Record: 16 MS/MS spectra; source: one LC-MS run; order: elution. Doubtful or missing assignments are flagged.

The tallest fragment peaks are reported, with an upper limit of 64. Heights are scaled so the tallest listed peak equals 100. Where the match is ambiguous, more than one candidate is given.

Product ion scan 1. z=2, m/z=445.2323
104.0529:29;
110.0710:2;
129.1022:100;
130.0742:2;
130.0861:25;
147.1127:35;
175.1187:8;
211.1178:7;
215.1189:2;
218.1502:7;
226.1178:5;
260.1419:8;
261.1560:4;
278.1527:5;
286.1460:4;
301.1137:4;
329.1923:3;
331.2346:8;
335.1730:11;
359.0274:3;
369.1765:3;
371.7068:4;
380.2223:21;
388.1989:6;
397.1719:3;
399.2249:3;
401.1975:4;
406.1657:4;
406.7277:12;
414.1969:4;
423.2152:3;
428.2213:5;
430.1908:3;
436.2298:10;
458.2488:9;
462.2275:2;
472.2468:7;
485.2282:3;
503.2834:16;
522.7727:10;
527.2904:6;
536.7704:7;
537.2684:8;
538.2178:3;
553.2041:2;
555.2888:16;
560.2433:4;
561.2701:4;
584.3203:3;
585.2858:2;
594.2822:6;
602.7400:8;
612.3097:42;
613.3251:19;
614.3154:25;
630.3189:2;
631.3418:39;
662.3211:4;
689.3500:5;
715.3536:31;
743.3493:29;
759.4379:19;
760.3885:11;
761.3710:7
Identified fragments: 147.1127 -> y1 +K, 278.1527 -> y2 +M, 335.1730 -> y3 +G, 561.2701 -> y5 +PE, 662.3211 -> y6 +T, 329.1923 -> b3 +ART, 555.2888 -> b5 +PE, 612.3097 -> b6 +G, 743.3493 -> b7 +M, 129.1022 -> y1-H2O, 130.0861 -> y1-NH3, 260.1419 -> y2-H2O, 401.1975 -> y7-NH3++, 211.1178 -> b2-NH3, 527.2904 -> a5, 715.3536 -> a7, 436.2298 -> precursor-H2O++, 104.0529 -> imm(M)
Possible identities:
- ARTPEGMK | 99%
Calculated mass: 888.4487 Da

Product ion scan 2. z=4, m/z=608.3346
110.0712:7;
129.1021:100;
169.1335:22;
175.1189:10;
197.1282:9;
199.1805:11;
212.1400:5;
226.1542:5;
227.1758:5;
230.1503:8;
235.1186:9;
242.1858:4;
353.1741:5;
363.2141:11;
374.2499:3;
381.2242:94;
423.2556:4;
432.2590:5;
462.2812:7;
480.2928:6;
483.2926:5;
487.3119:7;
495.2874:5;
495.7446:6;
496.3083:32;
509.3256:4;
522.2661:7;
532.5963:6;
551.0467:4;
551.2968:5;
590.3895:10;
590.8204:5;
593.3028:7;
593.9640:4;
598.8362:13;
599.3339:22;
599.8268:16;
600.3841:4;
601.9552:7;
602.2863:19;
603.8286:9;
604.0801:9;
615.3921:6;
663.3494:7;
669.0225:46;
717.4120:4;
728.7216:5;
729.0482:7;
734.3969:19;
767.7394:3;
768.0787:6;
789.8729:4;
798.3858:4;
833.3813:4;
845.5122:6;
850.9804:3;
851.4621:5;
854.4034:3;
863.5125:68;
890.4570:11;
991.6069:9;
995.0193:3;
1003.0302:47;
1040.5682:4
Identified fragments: 175.1189 -> y1 +R, 522.2661 -> y4 +SYP, 593.3028 -> y5 +A, 890.4570 -> y15++, 1003.0302 -> y17++ +PK, 669.0225 -> y17+++, 734.3969 -> y19+++ +PV, 551.0467 -> y19++++, 230.1503 -> b2 +TK, 850.9804 -> b15++, 212.1400 -> b2-H2O, 603.8286 -> precursor-H2O++++, 604.0801 -> precursor-NH3++++, 110.0712 -> imm(H), 551.2968 -> y19++++ isotope
Possible identities:
- TKPVPKPRPHYITANHASYPR | 90%
Calculated mass: 2429.3080 Da

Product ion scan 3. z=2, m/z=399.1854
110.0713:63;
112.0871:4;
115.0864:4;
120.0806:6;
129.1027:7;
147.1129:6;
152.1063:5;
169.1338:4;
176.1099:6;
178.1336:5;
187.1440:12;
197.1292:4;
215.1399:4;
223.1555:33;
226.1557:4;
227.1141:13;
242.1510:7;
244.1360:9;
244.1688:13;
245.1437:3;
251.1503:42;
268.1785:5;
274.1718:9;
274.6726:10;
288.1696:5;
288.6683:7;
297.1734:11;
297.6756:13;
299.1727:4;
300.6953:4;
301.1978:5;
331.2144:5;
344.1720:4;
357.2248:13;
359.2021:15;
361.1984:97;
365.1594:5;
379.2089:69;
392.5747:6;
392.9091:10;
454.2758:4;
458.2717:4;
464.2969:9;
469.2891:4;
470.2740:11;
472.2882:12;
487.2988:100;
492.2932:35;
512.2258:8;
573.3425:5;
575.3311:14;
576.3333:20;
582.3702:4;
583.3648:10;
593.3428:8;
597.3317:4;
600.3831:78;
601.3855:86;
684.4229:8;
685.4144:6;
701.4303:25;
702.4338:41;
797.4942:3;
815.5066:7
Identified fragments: 365.1594 -> y3 +CSR, 512.2258 -> y4 +F, 244.1360 -> y2-H2O, 112.0871 -> imm(R-NH3), 120.0806 -> imm(F)
Possible identities:
- EGVFCSR | 90%
Calculated mass: 796.3538 Da
Another precursor seems to contribute: HIQLTLSRPK [z=3] - 147.1129 -> y1, 251.1503 -> b2, 379.2089 -> b3, 487.2988 -> y4, 492.2932 -> b4, 593.3428 -> b5, 600.3831 -> y5, 701.4303 -> y6

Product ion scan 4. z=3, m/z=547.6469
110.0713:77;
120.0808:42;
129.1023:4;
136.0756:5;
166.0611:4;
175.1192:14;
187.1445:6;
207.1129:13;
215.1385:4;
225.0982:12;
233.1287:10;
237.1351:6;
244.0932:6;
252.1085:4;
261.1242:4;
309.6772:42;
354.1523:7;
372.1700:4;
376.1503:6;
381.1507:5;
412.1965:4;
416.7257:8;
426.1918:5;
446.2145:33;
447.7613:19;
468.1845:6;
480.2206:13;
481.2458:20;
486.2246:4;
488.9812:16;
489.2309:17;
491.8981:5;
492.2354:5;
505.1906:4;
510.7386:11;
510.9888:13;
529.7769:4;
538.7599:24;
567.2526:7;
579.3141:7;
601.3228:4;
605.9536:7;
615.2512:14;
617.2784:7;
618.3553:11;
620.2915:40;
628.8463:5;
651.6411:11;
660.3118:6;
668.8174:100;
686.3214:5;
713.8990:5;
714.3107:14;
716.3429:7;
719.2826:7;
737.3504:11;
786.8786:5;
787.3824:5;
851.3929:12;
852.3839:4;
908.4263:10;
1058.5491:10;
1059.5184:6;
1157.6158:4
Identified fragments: 1058.5491 -> y11, 529.7769 -> y11++, 1157.6158 -> y12 +V, 579.3141 -> y12++, 628.8463 -> y13++ +V, 713.8990 -> y15++ +GI, 215.1385 -> b2 +IT, 129.1023 -> y1-H2O, 187.1445 -> a2
Possible identities:
- ITGIVVGGPADKSGELK | 45%
- ITGIVVGGPADKSGEIK | 45%

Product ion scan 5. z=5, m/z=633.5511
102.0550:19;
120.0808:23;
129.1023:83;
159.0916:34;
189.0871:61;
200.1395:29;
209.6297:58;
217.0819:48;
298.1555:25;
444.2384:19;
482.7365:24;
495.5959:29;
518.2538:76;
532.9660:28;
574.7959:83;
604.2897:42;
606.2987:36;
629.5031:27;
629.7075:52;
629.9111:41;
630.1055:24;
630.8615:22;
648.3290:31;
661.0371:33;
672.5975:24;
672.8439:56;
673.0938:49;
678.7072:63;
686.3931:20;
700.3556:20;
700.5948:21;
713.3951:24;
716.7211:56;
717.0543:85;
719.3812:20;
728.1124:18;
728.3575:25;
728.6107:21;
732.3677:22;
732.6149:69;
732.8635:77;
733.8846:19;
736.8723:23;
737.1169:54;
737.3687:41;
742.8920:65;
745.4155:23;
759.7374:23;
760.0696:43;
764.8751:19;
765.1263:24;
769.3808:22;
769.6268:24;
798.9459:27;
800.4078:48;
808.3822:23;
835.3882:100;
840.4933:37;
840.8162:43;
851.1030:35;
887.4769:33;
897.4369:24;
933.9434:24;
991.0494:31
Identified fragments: 606.2987 -> y5, 719.3812 -> y6 +L, 887.4769 -> y8 +PA, 444.2384 -> y8++, 686.3931 -> y12++, 798.9459 -> y14++ +PQ, 532.9660 -> y14+++, 991.0494 -> y18++, 661.0371 -> y18+++, 840.4933 -> y23+++, 678.7072 -> b18+++, 717.0543 -> b19+++ +D, 298.1555 -> b2-NH3, 159.0916 -> imm(W)
Possible identities:
- WKDSQPLTVKPSSLPQKLDKPALGPNYR | 90%
Calculated mass: 3162.7190 Da

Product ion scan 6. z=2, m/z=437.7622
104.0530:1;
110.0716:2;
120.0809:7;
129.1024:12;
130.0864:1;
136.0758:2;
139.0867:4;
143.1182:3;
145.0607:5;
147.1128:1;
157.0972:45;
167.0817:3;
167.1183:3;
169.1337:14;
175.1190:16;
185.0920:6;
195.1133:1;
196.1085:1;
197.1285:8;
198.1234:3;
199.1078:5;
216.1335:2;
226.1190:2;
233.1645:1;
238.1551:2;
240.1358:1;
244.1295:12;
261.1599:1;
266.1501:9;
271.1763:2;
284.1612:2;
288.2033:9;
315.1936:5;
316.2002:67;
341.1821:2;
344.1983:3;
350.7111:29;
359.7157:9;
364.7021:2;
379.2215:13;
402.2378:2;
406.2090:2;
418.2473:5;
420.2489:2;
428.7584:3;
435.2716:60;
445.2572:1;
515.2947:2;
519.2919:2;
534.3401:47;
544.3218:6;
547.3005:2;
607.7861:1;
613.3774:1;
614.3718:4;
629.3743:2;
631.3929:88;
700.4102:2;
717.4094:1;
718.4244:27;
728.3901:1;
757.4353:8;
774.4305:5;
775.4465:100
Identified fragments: 175.1190 -> y1 +R, 288.2033 -> y2 +L, 435.2716 -> y3 +F, 534.3401 -> y4 +V, 631.3929 -> y5 +P, 316.2002 -> y5++, 718.4244 -> y6 +S, 359.7157 -> y6++, 775.4465 -> y7 +G, 157.0972 -> b2 +VG, 244.1295 -> b3 +S, 341.1821 -> b4 +P, 700.4102 -> b7 +VFL, 271.1763 -> y2-NH3, 418.2473 -> y3-NH3, 614.3718 -> y5-NH3, 350.7111 -> y6-H2O++, 757.4353 -> y7-H2O, 379.2215 -> y7-H2O++, 139.0867 -> b2-H2O, 226.1190 -> b3-H2O, 129.1024 -> a2, 216.1335 -> a3, 428.7584 -> precursor-H2O++, 145.0607 -> internal-GS, 167.0817 -> internal-SP-H2O, 169.1337 -> internal-PV-CO, 185.0920 -> internal-SP, 197.1285 -> internal-PV, 233.1645 -> internal-FL-CO, 261.1599 -> internal-FL, 266.1501 -> internal-SPV-H2O, 284.1612 -> internal-SPV, 344.1983 -> internal-PVF, 120.0809 -> imm(F)
Possible identities:
- VGSPVFLR | 99%
Calculated mass: 873.5072 Da

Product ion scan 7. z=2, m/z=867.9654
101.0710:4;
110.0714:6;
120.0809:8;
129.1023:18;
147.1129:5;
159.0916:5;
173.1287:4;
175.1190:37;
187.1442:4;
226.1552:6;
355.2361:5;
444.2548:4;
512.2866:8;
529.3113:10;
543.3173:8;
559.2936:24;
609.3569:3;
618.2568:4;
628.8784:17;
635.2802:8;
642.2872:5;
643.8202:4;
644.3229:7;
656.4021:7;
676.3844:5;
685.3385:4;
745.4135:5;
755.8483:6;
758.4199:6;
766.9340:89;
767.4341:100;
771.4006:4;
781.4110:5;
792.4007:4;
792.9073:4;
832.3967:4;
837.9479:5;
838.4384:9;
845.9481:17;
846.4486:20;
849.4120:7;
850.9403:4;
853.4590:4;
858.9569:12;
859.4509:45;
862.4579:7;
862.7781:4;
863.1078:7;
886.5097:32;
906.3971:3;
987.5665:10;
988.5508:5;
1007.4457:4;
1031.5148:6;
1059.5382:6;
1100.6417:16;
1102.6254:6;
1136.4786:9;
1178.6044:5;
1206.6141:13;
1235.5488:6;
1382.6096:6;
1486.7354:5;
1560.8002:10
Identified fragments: 175.1190 -> y1 +R, 529.3113 -> y4 +PKE, 676.3844 -> y5 +F, 886.5097 -> y7 +PL, 987.5665 -> y8 +T, 1100.6417 -> y9 +L, 628.8784 -> y10++ +R, 766.9340 -> y12++ +FE, 635.2802 -> b5, 849.4120 -> b7 +LT, 1059.5382 -> b9 +PL, 1206.6141 -> b10 +F, 1560.8002 -> b13 +PKE, 512.2866 -> y4-NH3, 758.4199 -> y12-NH3++, 618.2568 -> b5-NH3, 832.3967 -> b7-NH3, 643.8202 -> b11-NH3++, 858.9569 -> precursor-H2O++, 859.4509 -> precursor-NH3++, 226.1552 -> internal-PK, 120.0809 -> imm(F), 767.4341 -> y12++ isotope
Possible identities:
- SDFERLTPLFPKER | 99%
Calculated mass: 1733.9101 Da

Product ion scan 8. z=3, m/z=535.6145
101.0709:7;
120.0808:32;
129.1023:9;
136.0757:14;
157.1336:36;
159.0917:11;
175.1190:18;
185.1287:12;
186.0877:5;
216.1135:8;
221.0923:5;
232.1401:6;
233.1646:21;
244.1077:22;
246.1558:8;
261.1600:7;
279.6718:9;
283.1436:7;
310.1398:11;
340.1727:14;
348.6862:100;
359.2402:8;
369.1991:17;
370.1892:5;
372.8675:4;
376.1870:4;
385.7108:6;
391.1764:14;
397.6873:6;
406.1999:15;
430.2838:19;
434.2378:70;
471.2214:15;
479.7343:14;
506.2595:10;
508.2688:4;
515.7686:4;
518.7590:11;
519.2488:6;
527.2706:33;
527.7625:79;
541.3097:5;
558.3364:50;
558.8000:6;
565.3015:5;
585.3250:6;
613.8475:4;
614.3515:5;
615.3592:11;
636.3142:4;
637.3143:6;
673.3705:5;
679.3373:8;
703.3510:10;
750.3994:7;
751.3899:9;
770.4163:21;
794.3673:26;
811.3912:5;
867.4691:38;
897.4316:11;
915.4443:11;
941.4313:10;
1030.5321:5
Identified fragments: 558.3364 -> y5, 279.6718 -> y5++, 770.4163 -> y7 +PD, 385.7108 -> y7++, 867.4691 -> y8 +P, 434.2378 -> y8++, 1030.5321 -> y9 +Y, 515.7686 -> y9++, 185.1287 -> b2 +AL, 129.1023 -> y1-H2O, 541.3097 -> y5-NH3, 157.1336 -> a2, 310.1398 -> internal-PPD, 391.1764 -> internal-GWF, 120.0808 -> imm(F), 136.0757 -> imm(Y), 159.0917 -> imm(W)
Possible identities:
- ALGWFYPPDPASRK | 90%
Calculated mass: 1603.8147 Da

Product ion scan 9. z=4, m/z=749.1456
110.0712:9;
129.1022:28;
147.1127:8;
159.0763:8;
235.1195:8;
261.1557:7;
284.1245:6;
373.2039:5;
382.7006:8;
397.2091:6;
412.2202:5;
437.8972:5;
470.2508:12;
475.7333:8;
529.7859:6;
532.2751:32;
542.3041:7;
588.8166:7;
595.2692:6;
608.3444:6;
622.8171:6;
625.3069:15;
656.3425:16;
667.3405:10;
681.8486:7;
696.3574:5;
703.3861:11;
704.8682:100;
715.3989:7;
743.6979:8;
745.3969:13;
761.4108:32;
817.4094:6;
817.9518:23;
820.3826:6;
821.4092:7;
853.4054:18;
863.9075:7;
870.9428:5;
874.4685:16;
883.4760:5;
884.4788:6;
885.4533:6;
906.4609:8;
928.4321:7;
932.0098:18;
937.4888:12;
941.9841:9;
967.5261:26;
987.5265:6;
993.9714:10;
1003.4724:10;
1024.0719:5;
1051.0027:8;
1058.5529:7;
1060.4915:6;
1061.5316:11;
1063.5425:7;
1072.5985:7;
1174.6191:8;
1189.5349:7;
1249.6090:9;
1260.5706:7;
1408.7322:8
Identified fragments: 147.1127 -> y1 +K, 885.4533 -> y8, 821.4092 -> y15++, 870.9428 -> y16++ +V, 906.4609 -> y17++ +A, 941.9841 -> y18++ +A, 542.3041 -> b5, 884.4788 -> b8 +VDK, 129.1022 -> y1-H2O, 761.4108 -> b15-NH3++, 110.0712 -> imm(H)
Possible identities:
- KGQEVVDKNIAAVDATLENLHQVDTTGK | 90%
Calculated mass: 2992.5465 Da
Another precursor seems to contribute: MMERLGVADGEALEHSFLNK [z=3] - 261.1557 -> y2, 608.3444 -> y5, 745.3969 -> y6, 817.4094 -> b7, 987.5265 -> y8, 1003.4724 -> b9, 1060.4915 -> b10, 1189.5349 -> b11, 1260.5706 -> b12

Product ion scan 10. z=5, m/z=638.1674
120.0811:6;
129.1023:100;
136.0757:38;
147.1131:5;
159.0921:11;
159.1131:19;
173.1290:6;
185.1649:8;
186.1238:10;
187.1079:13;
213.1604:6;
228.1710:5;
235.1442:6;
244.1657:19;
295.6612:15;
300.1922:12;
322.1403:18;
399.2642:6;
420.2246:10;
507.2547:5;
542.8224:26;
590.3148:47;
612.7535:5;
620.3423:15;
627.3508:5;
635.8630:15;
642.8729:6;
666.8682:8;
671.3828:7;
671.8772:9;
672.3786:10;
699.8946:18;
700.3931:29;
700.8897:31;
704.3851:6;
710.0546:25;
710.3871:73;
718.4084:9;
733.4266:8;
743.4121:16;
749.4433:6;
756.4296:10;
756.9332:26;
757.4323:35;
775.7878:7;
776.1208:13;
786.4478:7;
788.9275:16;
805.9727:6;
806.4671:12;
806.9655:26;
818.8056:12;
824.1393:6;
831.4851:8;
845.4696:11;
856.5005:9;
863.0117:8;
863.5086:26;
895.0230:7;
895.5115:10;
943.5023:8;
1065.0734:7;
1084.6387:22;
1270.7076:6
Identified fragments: 147.1131 -> y1 +K, 590.3148 -> y6, 295.6612 -> y6++, 718.4084 -> y7 +K, 1084.6387 -> y11, 542.8224 -> y11++, 1270.7076 -> y12 +W, 635.8630 -> y12++, 749.4433 -> y14++ +VK, 775.7878 -> y22+++, 818.8056 -> y23+++ +E, 856.5005 -> y24+++ +L, 420.2246 -> b4, 507.2547 -> b5 +S, 620.3423 -> b6 +I, 733.4266 -> b7 +L, 666.8682 -> b13++, 788.9275 -> b15++ +PF, 845.4696 -> b16++ +I, 129.1023 -> y1-H2O, 159.0921 -> y3-H2O++, 700.3931 -> y7-H2O, 627.3508 -> y12-NH3++, 120.0811 -> b3-H2O++, 136.0757 -> imm(Y), 776.1208 -> y22+++ isotope
Possible identities:
- AGKYSILEGGSRIPFIVKWPGVIKPGTTSK | 90%
Calculated mass: 3185.7965 Da

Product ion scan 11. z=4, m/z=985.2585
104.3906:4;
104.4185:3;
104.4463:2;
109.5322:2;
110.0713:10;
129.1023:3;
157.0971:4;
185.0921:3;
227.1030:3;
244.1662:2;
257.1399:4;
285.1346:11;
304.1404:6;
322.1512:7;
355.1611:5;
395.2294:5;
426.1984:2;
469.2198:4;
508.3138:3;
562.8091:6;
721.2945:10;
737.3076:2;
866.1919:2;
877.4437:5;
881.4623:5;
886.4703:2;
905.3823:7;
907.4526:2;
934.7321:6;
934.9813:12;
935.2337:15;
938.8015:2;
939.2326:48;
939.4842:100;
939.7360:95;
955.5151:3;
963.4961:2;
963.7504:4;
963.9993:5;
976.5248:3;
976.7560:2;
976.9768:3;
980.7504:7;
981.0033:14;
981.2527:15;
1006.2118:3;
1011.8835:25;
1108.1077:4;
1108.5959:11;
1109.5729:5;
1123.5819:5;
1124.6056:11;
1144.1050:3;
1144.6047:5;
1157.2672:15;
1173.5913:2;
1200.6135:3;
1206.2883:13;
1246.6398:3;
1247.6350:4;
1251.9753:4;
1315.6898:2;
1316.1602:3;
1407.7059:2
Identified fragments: 395.2294 -> y3 +TFK, 508.3138 -> y4 +I, 1124.6056 -> y10, 562.8091 -> y10++, 1011.8835 -> y27+++, 1123.5819 -> y30+++ +GYD, 1157.2672 -> y31+++ +T, 1206.2883 -> y32+++ +F, 1251.9753 -> y33+++ +H, 939.2326 -> y33++++, 963.4961 -> y34++++ +P, 185.0921 -> b2 +SP, 322.1512 -> b3 +H, 469.2198 -> b4 +F, 905.3823 -> b8, 1407.7059 -> b25++, 938.8015 -> b25+++, 129.1023 -> y1-H2O, 304.1404 -> b3-H2O, 157.0971 -> a2, 980.7504 -> precursor-H2O++++, 981.0033 -> precursor-NH3++++, 110.0713 -> imm(H), 939.4842 -> y33++++ isotope, 939.7360 -> y33++++ 2nd isotope, 963.7504 -> y34++++ isotope, 963.9993 -> y34++++ 2nd isotope, 981.2527 -> precursor-NH3++++ isotope
Possible identities:
- SPHFTGYDLRPELTPTRVNVSSMLDGPGNYKITFK | 60%
- other | 40%

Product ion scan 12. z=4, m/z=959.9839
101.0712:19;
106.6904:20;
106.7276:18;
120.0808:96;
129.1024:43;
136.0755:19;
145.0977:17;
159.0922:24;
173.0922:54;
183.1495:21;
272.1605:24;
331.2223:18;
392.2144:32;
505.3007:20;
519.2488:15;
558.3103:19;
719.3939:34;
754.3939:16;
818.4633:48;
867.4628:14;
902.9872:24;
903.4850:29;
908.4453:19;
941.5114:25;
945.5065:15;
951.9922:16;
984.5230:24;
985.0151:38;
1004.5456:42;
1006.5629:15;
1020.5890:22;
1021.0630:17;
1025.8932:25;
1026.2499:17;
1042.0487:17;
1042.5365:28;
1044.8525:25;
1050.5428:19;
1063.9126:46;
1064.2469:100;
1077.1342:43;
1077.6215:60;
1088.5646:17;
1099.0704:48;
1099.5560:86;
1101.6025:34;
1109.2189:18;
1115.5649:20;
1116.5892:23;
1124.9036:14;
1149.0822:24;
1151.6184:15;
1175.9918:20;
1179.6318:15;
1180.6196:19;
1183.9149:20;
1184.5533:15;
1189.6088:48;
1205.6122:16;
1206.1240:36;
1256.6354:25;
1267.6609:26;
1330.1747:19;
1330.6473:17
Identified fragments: 331.2223 -> y2 +RR, 558.3103 -> y10++, 867.4628 -> y15++, 902.9872 -> y16++ +A, 984.5230 -> y17++ +Y, 1205.6122 -> y21++, 173.0922 -> b2 +TA, 272.1605 -> b3 +V, 1050.5428 -> b11, 145.0977 -> a2, 101.0712 -> imm(Q), 120.0808 -> imm(F), 136.0755 -> imm(Y), 903.4850 -> y16++ isotope, 1206.1240 -> y21++ isotope
Possible identities:
- TAVPSGPPETLEFTNVNDYAQVYLDGELVGTLDRR | 90%
Calculated mass: 3835.8905 Da

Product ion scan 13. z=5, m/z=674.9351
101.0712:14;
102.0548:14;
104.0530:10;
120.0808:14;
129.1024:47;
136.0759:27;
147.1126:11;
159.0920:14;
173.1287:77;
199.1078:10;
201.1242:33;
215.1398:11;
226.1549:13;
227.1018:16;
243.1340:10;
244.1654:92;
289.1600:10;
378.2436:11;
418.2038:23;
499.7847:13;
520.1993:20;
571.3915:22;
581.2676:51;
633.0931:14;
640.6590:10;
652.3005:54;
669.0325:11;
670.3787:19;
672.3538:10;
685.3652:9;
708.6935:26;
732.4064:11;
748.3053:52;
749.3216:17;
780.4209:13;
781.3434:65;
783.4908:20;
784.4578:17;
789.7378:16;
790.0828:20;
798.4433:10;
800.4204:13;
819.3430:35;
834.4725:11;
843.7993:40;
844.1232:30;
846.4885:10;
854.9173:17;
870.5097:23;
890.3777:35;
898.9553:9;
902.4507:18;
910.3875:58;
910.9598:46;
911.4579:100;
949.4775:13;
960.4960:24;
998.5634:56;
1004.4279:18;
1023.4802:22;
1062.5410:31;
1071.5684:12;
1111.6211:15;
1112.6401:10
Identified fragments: 147.1126 -> y1 +K, 244.1654 -> y2 +P, 800.4204 -> y13++, 789.7378 -> y20+++, 520.1993 -> b4, 748.3053 -> b6 +LD, 819.3430 -> b7 +A, 890.3777 -> b8 +A, 1004.4279 -> b9 +N, 129.1024 -> y1-H2O, 226.1549 -> y2-H2O, 1062.5410 -> y18-NH3++, 102.0548 -> imm(E), 104.0530 -> imm(M), 120.0808 -> imm(F), 136.0759 -> imm(Y)
Possible identities:
- RCEMLDAANPETIDLVSKVFDEYMLKDPK | 90%
Calculated mass: 3369.6295 Da

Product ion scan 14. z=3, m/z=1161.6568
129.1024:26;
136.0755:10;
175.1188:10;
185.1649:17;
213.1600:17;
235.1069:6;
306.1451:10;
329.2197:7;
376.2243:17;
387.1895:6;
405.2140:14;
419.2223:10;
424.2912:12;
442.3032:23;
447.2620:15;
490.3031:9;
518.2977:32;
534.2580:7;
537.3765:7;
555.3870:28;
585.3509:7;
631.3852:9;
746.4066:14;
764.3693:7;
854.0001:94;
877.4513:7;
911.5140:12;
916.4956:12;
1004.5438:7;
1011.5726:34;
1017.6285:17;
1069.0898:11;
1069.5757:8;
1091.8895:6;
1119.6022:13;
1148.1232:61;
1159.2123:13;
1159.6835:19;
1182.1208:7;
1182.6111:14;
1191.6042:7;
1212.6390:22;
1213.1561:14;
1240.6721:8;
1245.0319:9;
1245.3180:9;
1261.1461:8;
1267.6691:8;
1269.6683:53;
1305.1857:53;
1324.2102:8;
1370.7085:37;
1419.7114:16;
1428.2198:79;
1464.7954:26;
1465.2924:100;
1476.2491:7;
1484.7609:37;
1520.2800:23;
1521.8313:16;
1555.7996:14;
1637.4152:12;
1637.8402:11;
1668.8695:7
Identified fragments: 175.1188 -> y1 +R, 1004.5438 -> y8, 1240.6721 -> y10 +HV, 1464.7954 -> y26++, 329.2197 -> b3 +VTK, 442.3032 -> b4 +L, 555.3870 -> b5 +L, 424.2912 -> b4-H2O, 537.3765 -> b5-H2O, 136.0755 -> imm(Y)
Possible identities:
- VTKLLPYGAFVELEKGVEGLVHVSELSWVKR | 60%
- other | 40%
Another precursor seems to contribute: IVYAAIDMANEGTDSIDPLEVITRAIENAKPR [z=3] - 213.1600 -> b2, 376.2243 -> b3, 447.2620 -> b4, 518.2977 -> b5, 585.3509 -> y5, 631.3852 -> b6, 746.4066 -> b7, 877.4513 -> b8

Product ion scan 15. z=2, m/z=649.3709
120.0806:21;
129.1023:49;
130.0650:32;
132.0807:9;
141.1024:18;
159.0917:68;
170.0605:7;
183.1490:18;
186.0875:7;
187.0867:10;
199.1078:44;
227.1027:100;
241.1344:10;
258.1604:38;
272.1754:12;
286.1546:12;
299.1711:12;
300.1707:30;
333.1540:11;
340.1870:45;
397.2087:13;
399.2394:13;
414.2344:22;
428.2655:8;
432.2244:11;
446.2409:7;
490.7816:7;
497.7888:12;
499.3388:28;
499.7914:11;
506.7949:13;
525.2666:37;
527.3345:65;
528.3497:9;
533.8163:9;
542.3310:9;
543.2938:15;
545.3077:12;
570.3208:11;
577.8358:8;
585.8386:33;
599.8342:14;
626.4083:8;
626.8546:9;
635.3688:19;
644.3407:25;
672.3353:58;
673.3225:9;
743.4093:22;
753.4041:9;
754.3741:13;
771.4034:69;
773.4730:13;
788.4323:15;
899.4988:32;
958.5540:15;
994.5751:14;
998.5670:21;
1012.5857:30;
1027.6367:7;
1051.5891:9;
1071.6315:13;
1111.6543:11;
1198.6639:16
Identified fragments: 428.2655 -> y4, 399.2394 -> b4, 527.3345 -> b5 +K, 753.4041 -> y8-H2O, 499.3388 -> a5
Possible identities:
- KAAQKQASGGRVP | 90%
Calculated mass: 1296.7262 Da

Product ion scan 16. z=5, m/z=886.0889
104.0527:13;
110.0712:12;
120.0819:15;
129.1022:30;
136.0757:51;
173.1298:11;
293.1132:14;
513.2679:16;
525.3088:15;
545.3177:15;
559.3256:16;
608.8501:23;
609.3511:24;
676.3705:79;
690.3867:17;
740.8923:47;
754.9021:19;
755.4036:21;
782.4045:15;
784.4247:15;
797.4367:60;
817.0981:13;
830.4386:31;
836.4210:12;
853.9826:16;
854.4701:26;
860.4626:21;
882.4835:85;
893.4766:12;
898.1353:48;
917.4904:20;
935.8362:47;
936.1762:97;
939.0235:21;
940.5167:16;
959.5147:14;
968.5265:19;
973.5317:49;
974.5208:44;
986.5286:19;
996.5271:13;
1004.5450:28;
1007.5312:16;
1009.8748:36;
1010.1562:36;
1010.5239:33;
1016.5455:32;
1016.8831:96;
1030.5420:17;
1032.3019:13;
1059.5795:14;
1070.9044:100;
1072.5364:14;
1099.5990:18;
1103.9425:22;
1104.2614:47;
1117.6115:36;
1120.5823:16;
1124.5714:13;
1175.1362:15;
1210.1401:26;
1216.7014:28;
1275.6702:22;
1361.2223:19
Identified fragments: 525.3088 -> y5, 676.3705 -> y12++, 740.8923 -> y13++ +E, 797.4367 -> y14++ +L, 853.9826 -> y15++ +L, 882.4835 -> y16++ +G, 939.0235 -> y17++ +L, 817.0981 -> y22+++, 898.1353 -> y24+++ +DQ, 935.8362 -> y25+++ +I, 973.5317 -> y26+++ +L, 1016.5455 -> y27+++ +E, 1070.9044 -> y28+++ +Y, 1103.9425 -> y29+++ +V, 513.2679 -> b5, 1004.5450 -> b9, 1117.6115 -> b10 +I, 559.3256 -> b10++, 1216.7014 -> b11 +V, 608.8501 -> b11++, 690.3867 -> b12++ +Y, 754.9021 -> b13++ +E, 1210.1401 -> b21++, 1275.6702 -> b22++ +M, 129.1022 -> y1-H2O, 986.5286 -> b9-H2O, 1099.5990 -> b10-H2O, 1030.5420 -> b18-NH3++, 293.1132 -> internal-YE, 104.0527 -> imm(M), 110.0712 -> imm(H), 136.0757 -> imm(Y), 609.3511 -> b11++ isotope, 755.4036 -> b13++ isotope, 936.1762 -> y25+++ isotope, 1016.8831 -> y27+++ isotope
Possible identities:
- EGVQVKLYSIVYELIDQVRDAMLGLLEPETRETIIGHAK | 90%
Calculated mass: 4425.3618 Da

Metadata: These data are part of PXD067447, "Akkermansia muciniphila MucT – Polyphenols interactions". The sample was sourced from Akkermansia muciniphila ATCC BAA-835. The sample: strain: MucT (ATCC BAA-835); material: cells; medium: basal medium; treatment: vehicle control; time: 12 h. The proteins were cleaved with trypsin. Note that the data were acquired on Orbitrap Exploris 480 with HCD fragmentation.